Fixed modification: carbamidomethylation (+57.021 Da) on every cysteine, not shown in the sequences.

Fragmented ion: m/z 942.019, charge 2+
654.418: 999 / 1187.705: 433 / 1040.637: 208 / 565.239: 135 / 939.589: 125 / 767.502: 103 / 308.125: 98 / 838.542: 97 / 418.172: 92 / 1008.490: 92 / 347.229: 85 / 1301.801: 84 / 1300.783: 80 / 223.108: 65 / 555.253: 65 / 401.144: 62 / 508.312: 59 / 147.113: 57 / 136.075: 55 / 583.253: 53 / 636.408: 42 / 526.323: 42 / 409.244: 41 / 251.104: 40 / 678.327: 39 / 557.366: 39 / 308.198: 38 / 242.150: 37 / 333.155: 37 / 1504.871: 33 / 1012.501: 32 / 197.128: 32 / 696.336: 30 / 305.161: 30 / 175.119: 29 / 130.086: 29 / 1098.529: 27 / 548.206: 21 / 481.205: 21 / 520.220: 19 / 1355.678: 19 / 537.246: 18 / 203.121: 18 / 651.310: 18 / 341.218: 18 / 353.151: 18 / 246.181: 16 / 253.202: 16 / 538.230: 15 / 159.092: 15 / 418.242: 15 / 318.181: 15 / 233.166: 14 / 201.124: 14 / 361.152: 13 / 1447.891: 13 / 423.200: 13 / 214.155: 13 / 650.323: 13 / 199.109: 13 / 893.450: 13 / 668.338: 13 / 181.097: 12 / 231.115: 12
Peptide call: SYGAGFIFTTALPPITVK, probability 0.99
Mods: none; Formula: C91H139N19O24; Calculated mass: 1882.0240 Da; Source protein: 5-aminolevulinate synthase (NEMVEDRAFT_v1g90289, A7RQQ4); Position in protein: 363-380; Organism: Nematostella vectensis; Measured neutral mass: 1882.023 Da; Order not shown by the fragments: S1-Y2, G5-F6, P14-I15
Matched peaks:
654.418: 999 y6 / 1187.705: 433 y11 / 1040.637: 208 y10 / 565.239: 135 b6-18 / 939.589: 125 y9 / 767.502: 103 y7 / 308.125: 98 b3 / 838.542: 97 y8 / 418.172: 92 b5-18 / 1008.490: 92 ? / 347.229: 85 y3 / 1301.801: 84 ? / 1300.783: 80 y12 / 223.108: 65 a2 / 555.253: 65 a6 / 401.144: 62 ? / 508.312: 59 int. PPITV / 147.113: 57 y1 / 136.075: 55 Y immonium / 583.253: 53 b6 / 636.408: 42 y6-18 / 526.323: 42 ? / 409.244: 41 int. PPIT / 251.104: 40 b2 / 678.327: 39 b7-18 / 557.366: 39 y5 / 308.198: 38 int. LPP / 242.150: 37 ? / 333.155: 37 int. GAGF / 1504.871: 33 y14 / 1012.501: 32 ? / 197.128: 32 ? / 696.336: 30 b7 / 305.161: 30 ? / 175.119: 29 ? / 130.086: 29 y1-17 / 1098.529: 27 b11-18 / 548.206: 21 ? / 481.205: 21 ? / 520.220: 19 ? / 1355.678: 19 ? / 537.246: 18 ? / 203.121: 18 ? / 651.310: 18 ? / 341.218: 18 ? / 353.151: 18 ? / 246.181: 16 y2 / 253.202: 16 ? / 538.230: 15 ? / 159.092: 15 ? / 418.242: 15 ? / 318.181: 15 int. GFI / 233.166: 14 ? / 201.124: 14 int. TV / 361.152: 13 b4-18 / 1447.891: 13 ? / 423.200: 13 ? / 214.155: 13 ? / 650.323: 13 ? / 199.109: 13 ? / 893.450: 13 ? / 668.338: 13 a7 / 181.097: 12 ? / 231.115: 12 ?

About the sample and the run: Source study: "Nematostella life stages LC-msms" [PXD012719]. The sample comes from Nematostella vectensis. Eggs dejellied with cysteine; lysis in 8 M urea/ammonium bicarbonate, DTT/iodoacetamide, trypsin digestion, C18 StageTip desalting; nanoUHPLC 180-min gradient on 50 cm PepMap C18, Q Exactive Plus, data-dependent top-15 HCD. enzyme=trypsin. The software merged each recognised isotope cluster into one peak at charge 1.